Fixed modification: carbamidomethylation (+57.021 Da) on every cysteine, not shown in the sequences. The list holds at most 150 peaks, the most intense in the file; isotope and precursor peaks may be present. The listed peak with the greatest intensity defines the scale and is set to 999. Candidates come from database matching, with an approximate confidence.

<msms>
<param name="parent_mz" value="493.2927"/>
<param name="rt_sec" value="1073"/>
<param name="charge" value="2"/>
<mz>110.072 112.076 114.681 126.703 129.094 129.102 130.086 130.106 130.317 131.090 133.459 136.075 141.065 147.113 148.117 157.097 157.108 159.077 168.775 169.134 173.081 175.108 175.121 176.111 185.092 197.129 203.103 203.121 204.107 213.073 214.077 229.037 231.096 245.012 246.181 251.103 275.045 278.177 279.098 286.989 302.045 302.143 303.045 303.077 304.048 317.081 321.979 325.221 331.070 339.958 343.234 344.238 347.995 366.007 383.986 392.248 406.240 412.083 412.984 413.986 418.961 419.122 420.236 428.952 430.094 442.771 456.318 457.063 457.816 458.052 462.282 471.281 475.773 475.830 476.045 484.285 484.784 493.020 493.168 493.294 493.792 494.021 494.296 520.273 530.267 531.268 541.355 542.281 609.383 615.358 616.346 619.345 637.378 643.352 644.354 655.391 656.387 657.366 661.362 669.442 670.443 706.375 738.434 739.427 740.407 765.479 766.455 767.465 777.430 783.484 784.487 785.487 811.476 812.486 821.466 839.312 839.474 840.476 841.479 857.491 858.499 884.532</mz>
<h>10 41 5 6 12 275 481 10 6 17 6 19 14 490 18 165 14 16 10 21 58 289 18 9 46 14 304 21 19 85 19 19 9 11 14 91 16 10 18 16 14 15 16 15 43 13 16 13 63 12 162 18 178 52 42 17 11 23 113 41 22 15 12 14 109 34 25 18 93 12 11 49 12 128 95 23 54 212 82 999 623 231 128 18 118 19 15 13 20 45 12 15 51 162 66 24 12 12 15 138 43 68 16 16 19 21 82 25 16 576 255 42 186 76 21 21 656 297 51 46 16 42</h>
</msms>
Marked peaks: 493.294: precursor++, 839.474: b8+, 493.792: precursor++ 13C, 783.484: y7+, 147.113: y1+, 130.086: y1-NH3+, 203.103: b2+, 840.476: b8+ 13C, 175.108: a2+, 129.102: y1-H2O+, 784.487: y7+ 13C, 811.476: a8+, 643.352: b6+, 343.234: y3+, 669.442: y6+, 494.296: precursor++ 13C2, 530.267: b5+, 766.455: y7-NH3+, 812.486: a8+ 13C, 644.354: b6+ 13C, 484.784: precursor-NH3++, 841.479: b8+ 13C2, 185.092: b2-H2O+, 615.358: a6+, 670.443: y6+ 13C, 785.487: y7+ 13C2, 884.532: y8+, 442.771: y8++, 767.465: y7-NH3+ 13C, 456.318: y4+, 484.285: precursor-H2O++, 821.466: b8-H2O+, 169.134: PV-CO internal, 204.107: b2+ 13C, 531.268: b5+ 13C, 740.407: b7+, 148.117: y1+ 13C, 344.238: y3+ 13C, 392.248: y7++, 131.090: y1-NH3+ 13C, 246.181: y2+, 197.129: PV internal, 325.221: y3-H2O+, 420.236: b8++, 130.106: y1-H2O+ 13C, 176.111: a2+ 13C
Best match: TTNGRLPVK [99%]
Modifications: none
Calculated monoisotopic mass: 984.5716 Da
Precursor error: -0.8 ppm
Share of listed intensity explained: 71%
Order not shown by the fragments: G4-R5

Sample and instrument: Sample species: Homo sapiens. Protease: trypsin. Fragmentation | HCD.